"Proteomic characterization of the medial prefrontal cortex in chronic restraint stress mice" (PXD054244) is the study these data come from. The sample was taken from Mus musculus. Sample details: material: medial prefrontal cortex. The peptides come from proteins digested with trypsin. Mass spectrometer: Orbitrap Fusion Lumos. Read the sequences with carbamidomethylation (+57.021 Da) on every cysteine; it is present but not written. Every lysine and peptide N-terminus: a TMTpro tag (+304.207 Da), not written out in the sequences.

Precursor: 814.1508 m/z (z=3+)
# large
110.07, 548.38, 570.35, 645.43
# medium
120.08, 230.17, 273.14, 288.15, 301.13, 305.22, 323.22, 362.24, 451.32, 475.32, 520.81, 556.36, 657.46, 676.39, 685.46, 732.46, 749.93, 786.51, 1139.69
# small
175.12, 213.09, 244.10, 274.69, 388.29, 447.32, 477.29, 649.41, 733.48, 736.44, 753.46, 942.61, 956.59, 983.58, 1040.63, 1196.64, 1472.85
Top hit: SKESVPDFPLSPPK
Reliability: near certain
Modifications: only the fixed ones
Theoretical neutral mass: 2439.4195 Da
Precursor error: +4.5 ppm
Share of listed intensity explained: 52%
Backbone bonds with an ion: 8 of 13
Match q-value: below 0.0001
Source protein: Stathmin (Stmn1, P54227)
Residues: 28-41
Protein's organism: Mus musculus
Neutral mass: 2439.431 Da
Residues whose order the peaks leave open: S1-S4, P6-D7, P9-L10
Interpreted peaks: 120.08 imm. F, 213.09 int PD, 274.69 y2++, 305.22 tag ion, 323.22 y3++, 451.32 y1+, 520.81 b4++, 548.38 y2+, 570.35 b5++, 645.43 y3+, 676.39 b7++, 732.46 y4+, 749.93 b8++, 942.61 y6+, 1040.63 b4+, 1139.69 b5+